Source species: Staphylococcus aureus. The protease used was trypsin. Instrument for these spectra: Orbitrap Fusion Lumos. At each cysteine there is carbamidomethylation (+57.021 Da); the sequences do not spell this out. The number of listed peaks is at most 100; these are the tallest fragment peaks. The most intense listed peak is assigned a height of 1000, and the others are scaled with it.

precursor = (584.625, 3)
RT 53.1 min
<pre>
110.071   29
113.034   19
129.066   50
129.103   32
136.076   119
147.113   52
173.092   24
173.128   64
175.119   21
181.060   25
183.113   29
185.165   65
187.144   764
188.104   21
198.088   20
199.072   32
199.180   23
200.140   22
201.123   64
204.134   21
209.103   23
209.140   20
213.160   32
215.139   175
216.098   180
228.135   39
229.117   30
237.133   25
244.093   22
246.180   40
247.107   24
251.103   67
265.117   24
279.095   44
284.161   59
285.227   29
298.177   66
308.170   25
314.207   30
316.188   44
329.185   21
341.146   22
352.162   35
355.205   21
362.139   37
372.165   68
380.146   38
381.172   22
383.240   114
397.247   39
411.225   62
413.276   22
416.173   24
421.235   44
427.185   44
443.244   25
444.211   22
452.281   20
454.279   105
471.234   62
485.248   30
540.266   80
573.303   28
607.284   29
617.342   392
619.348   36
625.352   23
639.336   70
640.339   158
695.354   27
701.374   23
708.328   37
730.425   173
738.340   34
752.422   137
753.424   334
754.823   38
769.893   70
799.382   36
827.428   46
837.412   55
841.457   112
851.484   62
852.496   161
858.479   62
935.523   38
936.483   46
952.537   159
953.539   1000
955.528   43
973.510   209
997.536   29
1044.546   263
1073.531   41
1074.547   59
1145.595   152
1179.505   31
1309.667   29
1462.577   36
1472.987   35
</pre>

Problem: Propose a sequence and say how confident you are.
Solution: TNLDYTADQIYAHVK (confidence 0.99)

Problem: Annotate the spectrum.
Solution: 110.071: immonium H; 129.103: y1-H2O; 136.076: immonium Y; 147.113: y1; 188.104: a2; 198.088: b2-H2O; 199.072: b2-NH3; 216.098: b2; 246.180: y2; 308.170: int(AHV); 329.185: b3; 372.165: int(YAH); 380.146: int(DYT); 383.240: y3; 421.235: y7-NH3(2+); 427.185: b4-NH3; 444.211: b4; 454.279: y4; 471.234: int(YAHV); 485.248: int(IYAH); 573.303: y10(2+); 617.342: y5; 708.328: b6; 730.425: y6; 841.457: y7-NH3; 858.479: y7; 973.510: y8; 1044.546: y9; 1145.595: y10

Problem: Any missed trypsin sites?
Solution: Count: 0.

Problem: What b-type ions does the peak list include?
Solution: b2, b3, b4 and b6.

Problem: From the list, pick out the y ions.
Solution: y1, y2, y3, y4, y5, y6, y7, y8, y9 and y10.

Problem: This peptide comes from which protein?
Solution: Uncharacterized protein (NCTC7972_00598, A0A0D1HTS2), residues 77 to 91 (other genes whose proteins hold it: 4).